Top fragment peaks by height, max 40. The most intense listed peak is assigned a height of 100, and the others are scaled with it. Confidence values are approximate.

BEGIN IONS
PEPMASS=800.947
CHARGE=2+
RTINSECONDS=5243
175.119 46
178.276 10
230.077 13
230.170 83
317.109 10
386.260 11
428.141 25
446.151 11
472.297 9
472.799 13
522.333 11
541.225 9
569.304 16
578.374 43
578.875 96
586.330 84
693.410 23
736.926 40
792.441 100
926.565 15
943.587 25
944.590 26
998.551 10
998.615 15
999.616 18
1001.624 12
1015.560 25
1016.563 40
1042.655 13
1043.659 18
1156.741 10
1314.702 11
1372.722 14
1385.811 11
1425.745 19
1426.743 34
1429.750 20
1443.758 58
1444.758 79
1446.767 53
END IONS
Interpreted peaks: y1 (175.119), internal GGD (230.077), intact tag (230.170), internal SGGD (317.109), b5-H2O (428.141), b5 (446.151), y7++ (472.297), b6-H2O (541.225), y6-NH3 (569.304), y9++ (578.374), y6 (586.330), y7-NH3 (926.565), y7 (943.587), y7 isotope (944.590), b8 (1015.560), y8 (1042.655)
First choice: (ac)-SSGGDLVK(tmt)PGGSLR - highly likely
Molecular formula: C65[13C]4H118N19[15N]O23
Monoisotopic mass: 1599.8783 Da
Explained intensity: 38%
Bond coverage: 5 of 13
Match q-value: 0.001
Source protein: Ig-like domain-containing protein (A0A8P0T277)
Neutral mass: 1599.879 Da

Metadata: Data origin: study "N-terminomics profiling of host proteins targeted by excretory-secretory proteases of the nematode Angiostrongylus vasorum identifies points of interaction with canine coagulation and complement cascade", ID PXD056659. Species in the dataset: Canis lupus familiaris and Angiostrongylus vasorum. Sample details: material: serum; health: healthy; tmt channels: Angiostrongylus vasorum ESP-treated and PBS control, 5 dogs each; extract: post-polymer N-terminal peptides (TAILS). enzyme=trypsin. Spectra were acquired by HCD fragmentation; the instrument was Orbitrap Fusion Lumos.